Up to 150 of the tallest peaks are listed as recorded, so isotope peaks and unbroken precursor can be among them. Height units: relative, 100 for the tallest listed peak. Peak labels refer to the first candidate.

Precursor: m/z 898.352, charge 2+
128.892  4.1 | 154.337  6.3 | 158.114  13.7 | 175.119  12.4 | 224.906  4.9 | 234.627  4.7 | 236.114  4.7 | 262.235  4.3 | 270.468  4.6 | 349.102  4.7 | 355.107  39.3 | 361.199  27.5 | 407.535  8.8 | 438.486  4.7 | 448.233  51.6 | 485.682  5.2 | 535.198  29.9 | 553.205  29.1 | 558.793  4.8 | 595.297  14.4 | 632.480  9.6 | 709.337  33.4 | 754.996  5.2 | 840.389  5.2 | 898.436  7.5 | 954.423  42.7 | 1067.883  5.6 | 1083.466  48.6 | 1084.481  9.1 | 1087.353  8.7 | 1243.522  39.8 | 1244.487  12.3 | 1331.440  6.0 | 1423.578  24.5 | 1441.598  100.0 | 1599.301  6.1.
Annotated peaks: 175.119 y1+, 361.199 y2+, 448.233 y3+, 595.297 y4+, 709.337 y5+, 840.389 y6+, 954.423 y7+, 1083.466 y8+, 1441.598 y11+, 355.107 b3+, 553.205 b5+, 1087.353 b9+, 1423.578 y11-H2O+, 535.198 b5-H2O+, 1331.440 b11-NH3+
Peptide: C(cam)PN(-nh3)PTC(cam)ENMNFSWR 75%

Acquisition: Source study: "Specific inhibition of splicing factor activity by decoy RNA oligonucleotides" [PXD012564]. The biological source of the sample is Homo sapiens. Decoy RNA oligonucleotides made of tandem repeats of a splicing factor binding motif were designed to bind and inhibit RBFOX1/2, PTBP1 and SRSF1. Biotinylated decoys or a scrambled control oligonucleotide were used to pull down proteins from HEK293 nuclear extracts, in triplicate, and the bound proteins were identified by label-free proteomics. Sample conditions: strain: HEK293; material: nuclear extract; extract: biotinylated RNA oligonucleotide pull-down. The proteins underwent trypsin digestion. Tandem mass spectra were obtained on Q Exactive. Fragment peaks have been charge-reduced to 1+ wherever their charge could be determined.